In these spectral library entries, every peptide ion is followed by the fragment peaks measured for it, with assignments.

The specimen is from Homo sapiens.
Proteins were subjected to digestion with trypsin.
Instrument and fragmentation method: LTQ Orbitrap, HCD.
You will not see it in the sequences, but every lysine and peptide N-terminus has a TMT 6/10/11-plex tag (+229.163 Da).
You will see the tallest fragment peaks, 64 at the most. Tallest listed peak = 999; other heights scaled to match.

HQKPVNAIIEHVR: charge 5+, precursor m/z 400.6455
110.0713  253 (Imm-H); 136.0757  32;
157.1335  37; 158.0925  96 (y_1-NH3);
169.1336  223 (int. PV-CO); 170.1208  222;
175.1190  154 (y_1); 175.1560  37;
184.1183  71 (b_1++); 186.0873  88 (int. NA);
188.1598  38; 192.6316  242;
197.1288  51 (int. PV); 206.1267  37 (y_3++);
214.1190  29 (int. VN); 229.1664  38;
230.1703  999 (tag ion); 234.1506  53;
237.1351  25 (int. HV); 248.1476  114 (b_2++);
248.1809  31; 249.0988  36 (int. EH-H2O);
267.1094  45 (int. EH); 269.8457  47;
274.1874  77 (y_2); 275.5223  32;
284.8536  84 (b_3+++); 285.1562  29 (int. VNA);
299.1716  34 (int. NAI); 301.2073  69;
311.1715  58 (int. PVN); 313.2443  50;
327.1901  39 (y_5++); 330.2700  63;
339.2347  85 (a_1); 340.8954  26;
366.1777  25 (int. EHV); 367.2294  381 (b_1);
372.2812  49; 376.2757  65;
380.1926  39 (int. IEH); 382.2094  48 (int. PVNA);
384.2559  27; 386.2604  61;
388.2395  30 (b_6+++); 394.2205  42 (y_3-NH3);
411.2466  146 (y_3); 412.7792  197;
418.2630  29 (b_3-NH3++); 426.2746  50;
426.7767  311 (b_3++); 483.3124  25;
495.2875  86 (b_2); 522.2767  33 (y_4-H2O);
529.3181  28; 540.2891  179 (y_4);
581.8602  51 (b_6++); 653.3730  255 (y_5);
658.3619  94; 663.3550  31;
729.3964  24; 766.4576  71 (y_6);
837.4897  30 (y_7); 951.5388  65 (y_8)
Certainty: almost certain, 99%

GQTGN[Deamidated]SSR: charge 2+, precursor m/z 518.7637
110.0713  159; 112.0868  203 (Imm-R-NH3);
115.0866  185; 116.0706  122;
133.0969  43; 147.0766  44 (int. SS-CO);
157.0603  67 (int. SS-H2O); 157.1085  47 (y_1-H2O);
158.0926  432 (y_1-NH3); 171.0761  65;
171.2450  44; 175.0715  80 (int. SS);
175.1190  999 (y_1); 188.1594  98;
198.0872  99; 227.4256  46;
230.1704  356 (tag ion); 245.1241  154 (y_2-NH3);
248.1810  547; 249.6478  79;
259.1968  55 (a_1); 262.1509  122 (y_2);
269.1247  84 (int. QTG-H2O); 287.1355  46 (int. QTG);
287.1914  93 (b_1); 301.2073  78;
304.1622  49; 314.1461  51;
319.1717  44; 331.1734  135 (y_3-H2O);
332.1567  93 (y_3-NH3); 344.2130  58;
349.1832  972 (y_3); 375.1615  64;
387.2549  99 (a_2); 415.2509  172 (b_2);
418.2036  91; 429.1733  50;
441.2095  70; 446.1999  62 (y_4-H2O);
464.2088  93 (y_4); 467.1890  52;
481.2744  53; 484.2139  103;
490.2849  45; 501.2424  300;
502.2269  165; 516.2971  97 (b_3);
521.2292  71 (y_5); 573.3169  159 (b_4);
590.3446  51; 591.3312  104;
616.3608  80; 665.3569  43;
688.3480  437 (b_5); 747.3811  62 (a_6);
775.3760  81 (b_6); 807.3691  59;
861.3693  59; 862.3835  60;
864.3745  54; 878.3931  118;
879.3950  199; 880.3994  236
Certainty: almost certain, 99%

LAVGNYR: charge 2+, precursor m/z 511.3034
110.0713  165; 112.0869  141 (Imm-R-NH3);
113.0710  41; 115.0866  89;
116.0706  134; 136.0757  711 (Imm-Y);
143.1179  59 (int. AV-CO); 157.1083  36 (y_1-H2O);
157.1338  35; 158.0925  294 (y_1-NH3);
159.0909  42; 171.1127  77 (int. AV);
172.0718  62 (int. GN); 173.1495  47;
175.1190  676 (y_1); 175.1561  45;
176.1597  57; 186.1531  64;
188.1597  115; 206.0925  111;
230.1703  999 (tag ion); 233.0921  57;
248.1808  105; 250.1185  62 (int. NY-CO);
256.1648  35; 257.1615  34;
259.1756  33; 271.1407  54 (int. VGN);
278.1140  35 (int. NY); 290.1140  72;
315.2593  203 (a_1); 321.1557  190 (y_2-NH3);
335.1348  35 (int. GNY); 338.1824  95 (y_2);
343.2545  325 (b_1); 358.2284  48;
376.2762  85; 386.2959  80 (a_2);
414.2916  526 (b_2); 418.1727  48;
435.1991  111 (y_3-NH3); 475.1929  85;
485.3645  55 (a_3); 492.2205  76 (y_4-NH3);
505.2396  33; 509.2471  97 (y_4);
513.3598  266 (b_3); 570.3815  302 (b_4);
573.3632  34; 587.4078  48;
591.2895  40 (y_5-NH3); 608.3153  113 (y_5);
639.4037  54; 656.4294  145 (a_5);
662.3232  44 (y_6-NH3); 679.3521  340 (y_6);
684.4243  357 (b_5); 792.4368  158;
819.4918  46; 846.4514  72;
847.4510  96; 849.4560  78;
863.4710  289; 864.4733  609
Certainty: almost certain, 99%

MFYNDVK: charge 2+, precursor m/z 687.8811
110.0714  128; 120.0809  65 (Imm-F);
136.0759  62 (Imm-Y); 155.1262  12;
159.1330  16; 173.1497  46;
175.1191  50; 175.1565  59;
186.1532  46; 188.1598  92;
218.1505  13; 229.1676  34;
230.0769  12 (int. ND); 230.1705  999 (tag ion);
248.1812  118; 283.1447  36 (int. FY-CO);
311.1394  22 (int. FY); 313.2448  14;
318.2191  14; 331.2182  15;
333.2162  196 (a_1); 359.2130  25;
361.2112  342 (b_1); 375.2737  13;
376.2763  316 (y_1); 386.2614  13;
393.1417  32 (int. YND); 460.2609  28;
474.3418  14; 475.3449  343 (y_2);
480.2848  90 (a_2); 489.3608  22;
508.2798  209 (b_2); 540.2098  28 (int. FYND);
559.3364  20; 590.3721  80 (y_3);
630.3673  32; 643.3483  58 (a_3);
645.4498  22; 670.3633  13;
671.3426  88 (b_3); 679.3705  15 (precursor-NH3++);
704.4150  96 (y_4); 729.4369  16;
744.5208  11; 757.3912  22 (a_4);
785.3851  74 (b_4); 786.3767  28;
786.4641  12; 828.4262  26;
867.4786  97 (y_5); 883.3876  16 (b_5-NH3);
899.4122  13; 900.4133  362 (b_5);
971.4891  14 (a_6); 999.4837  49 (b_6);
1014.5478  84 (y_6); 1017.4963  27;
1145.5865  48; 1199.6041  26;
1200.6021  36; 1202.6078  21;
1216.6189  69; 1217.6239  159
Certainty: almost certain, 99%